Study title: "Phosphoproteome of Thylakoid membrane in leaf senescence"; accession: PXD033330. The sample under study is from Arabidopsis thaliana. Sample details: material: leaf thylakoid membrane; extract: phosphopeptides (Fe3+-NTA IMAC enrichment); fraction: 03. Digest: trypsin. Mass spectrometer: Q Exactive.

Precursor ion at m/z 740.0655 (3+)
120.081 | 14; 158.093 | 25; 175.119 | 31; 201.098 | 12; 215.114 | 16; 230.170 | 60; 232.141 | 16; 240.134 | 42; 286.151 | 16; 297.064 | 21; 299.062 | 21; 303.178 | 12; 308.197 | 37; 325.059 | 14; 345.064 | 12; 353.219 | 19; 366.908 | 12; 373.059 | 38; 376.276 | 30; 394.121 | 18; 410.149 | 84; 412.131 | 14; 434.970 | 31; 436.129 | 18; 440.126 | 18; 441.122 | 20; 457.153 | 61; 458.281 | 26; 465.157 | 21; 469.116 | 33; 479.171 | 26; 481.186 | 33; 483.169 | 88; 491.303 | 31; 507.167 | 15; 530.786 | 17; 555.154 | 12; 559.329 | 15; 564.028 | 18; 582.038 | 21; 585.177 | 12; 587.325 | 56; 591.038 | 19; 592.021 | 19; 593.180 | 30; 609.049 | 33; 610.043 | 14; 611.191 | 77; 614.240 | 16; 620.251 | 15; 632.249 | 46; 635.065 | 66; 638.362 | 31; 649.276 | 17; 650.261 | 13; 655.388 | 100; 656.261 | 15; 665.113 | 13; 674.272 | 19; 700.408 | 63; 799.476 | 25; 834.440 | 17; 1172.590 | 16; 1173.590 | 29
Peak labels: 376.276 y1; 491.303 y2; 834.440 y5; 458.281 b2; 587.325 b3; 700.408 b4; 799.476 b5; 1172.590 b8; 559.329 a3; 230.170 intact tag
Putative peptide: [TMT6plex]-IDELVEEDLVDDLDK[TMT6plex], confident
Calculated monoisotopic mass: 2217.1670 Da
Explained intensity: 19%
Cleavages seen: 8 of 14
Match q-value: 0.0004
Measured neutral mass: 2217.175 Da
Order taken from the database: I1-D2, E6-D8, L9-V10, D11-L13